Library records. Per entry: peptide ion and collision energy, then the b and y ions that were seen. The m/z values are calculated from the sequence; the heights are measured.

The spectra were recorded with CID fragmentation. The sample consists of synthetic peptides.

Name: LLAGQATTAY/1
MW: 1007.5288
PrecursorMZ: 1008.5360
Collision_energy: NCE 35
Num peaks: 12
298.213 1 b3
355.234 1 b4
483.293 9 b5
526.251 2 y5
554.330 14 b6
654.309 9 y6
655.377 16 b7
711.331 11 y7
756.425 35 b8
782.368 28 y8
827.462 100 b9
895.452 5 y9

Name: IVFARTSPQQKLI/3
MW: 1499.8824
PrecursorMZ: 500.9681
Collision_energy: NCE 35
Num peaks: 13
213.160 11 b2
363.729 3 y6²⁺
388.227 1 b7²⁺
431.265 2 b4
436.753 1 b8²⁺
457.769 4 y8²⁺
571.338 4 y10²⁺
629.398 3 y5
644.872 100 y11²⁺
685.401 10 b12²⁺
694.406 8 y12²⁺
726.451 1 y6
775.446 1 b7

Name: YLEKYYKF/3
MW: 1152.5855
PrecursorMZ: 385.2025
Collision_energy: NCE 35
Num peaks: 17
166.086 24 y1
229.126 2 y3²⁺
267.650 2 b4²⁺
277.155 18 b2
294.181 4 y2
310.658 11 y4²⁺
349.181 6 b5²⁺
374.705 17 y5²⁺
406.197 2 b3
430.713 28 b6²⁺
439.226 100 y6²⁺
457.245 10 y3
494.761 10 b7²⁺
495.768 89 y7²⁺
534.292 2 b4
620.308 9 y4
748.403 3 y5